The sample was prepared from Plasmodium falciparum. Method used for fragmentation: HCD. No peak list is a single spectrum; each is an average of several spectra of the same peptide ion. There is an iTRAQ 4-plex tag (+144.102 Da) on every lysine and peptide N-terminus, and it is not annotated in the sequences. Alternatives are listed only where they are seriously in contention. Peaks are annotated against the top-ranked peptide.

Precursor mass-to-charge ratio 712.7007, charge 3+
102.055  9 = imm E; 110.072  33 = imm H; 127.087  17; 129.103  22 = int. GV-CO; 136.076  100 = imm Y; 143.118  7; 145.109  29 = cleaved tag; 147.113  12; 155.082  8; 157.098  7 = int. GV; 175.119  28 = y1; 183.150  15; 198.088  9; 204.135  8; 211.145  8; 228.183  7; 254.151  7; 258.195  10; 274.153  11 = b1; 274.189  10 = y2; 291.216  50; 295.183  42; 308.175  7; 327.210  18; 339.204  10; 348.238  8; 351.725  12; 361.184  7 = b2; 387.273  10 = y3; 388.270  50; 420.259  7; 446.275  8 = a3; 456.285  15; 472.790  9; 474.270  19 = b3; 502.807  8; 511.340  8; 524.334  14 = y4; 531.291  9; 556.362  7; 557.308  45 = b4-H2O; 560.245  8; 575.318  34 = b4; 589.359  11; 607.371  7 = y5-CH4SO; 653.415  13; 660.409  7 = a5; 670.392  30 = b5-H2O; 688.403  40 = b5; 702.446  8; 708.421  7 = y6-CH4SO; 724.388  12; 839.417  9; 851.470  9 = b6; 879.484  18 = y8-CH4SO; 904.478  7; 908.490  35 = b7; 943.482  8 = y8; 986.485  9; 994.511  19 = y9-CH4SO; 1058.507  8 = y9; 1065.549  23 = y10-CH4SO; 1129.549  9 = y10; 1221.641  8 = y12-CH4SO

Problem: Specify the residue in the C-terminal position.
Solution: Arginine [R].

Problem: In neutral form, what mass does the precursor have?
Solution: 2135.080 Da. Working: subtract the proton mass 1.00728 from the m/z, then multiply by 3.

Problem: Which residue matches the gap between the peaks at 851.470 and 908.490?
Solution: The match is glycine (G): gap 57.020, residue mass 57.021.

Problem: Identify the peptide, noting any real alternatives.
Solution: ESLTLYGVADGNTM[Oxidation]HLVR (confidence 99%)

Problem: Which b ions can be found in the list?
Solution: b1, b2, b3, b4, b5, b6 and b7.

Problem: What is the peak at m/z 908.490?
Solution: The peak at m/z 908.490 is b7: the first 7 residues (ESLTLYG), charge 1+.

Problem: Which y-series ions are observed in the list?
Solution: y1, y2, y3, y4, y8, y9 and y10.